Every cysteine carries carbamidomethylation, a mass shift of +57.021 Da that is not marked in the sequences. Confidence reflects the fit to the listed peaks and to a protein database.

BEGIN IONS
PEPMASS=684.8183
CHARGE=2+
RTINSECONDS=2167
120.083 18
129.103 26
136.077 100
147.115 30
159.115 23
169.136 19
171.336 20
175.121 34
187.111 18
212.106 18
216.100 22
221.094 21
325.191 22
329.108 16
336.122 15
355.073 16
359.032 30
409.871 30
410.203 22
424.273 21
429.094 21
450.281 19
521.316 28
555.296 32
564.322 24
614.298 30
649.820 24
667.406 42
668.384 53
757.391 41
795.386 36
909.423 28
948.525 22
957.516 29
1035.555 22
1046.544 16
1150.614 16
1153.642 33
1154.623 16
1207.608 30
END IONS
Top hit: DSGSINPMSEGFK, probability 60%
Fragment matches: imm. F = 120.083, y1-H2O+ = 129.103, y1+ = 147.115, b4-H2O+ = 329.108, y7+ = 795.386, y8+ = 909.423

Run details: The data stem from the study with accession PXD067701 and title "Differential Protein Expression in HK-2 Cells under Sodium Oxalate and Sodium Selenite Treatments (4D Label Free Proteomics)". The sample under study is from Homo sapiens. Conditions of this sample: strain: HK-2; material: cells. Proteolysis was carried out with trypsin. The instrument was Q Exactive, and the fragmentation method was HCD.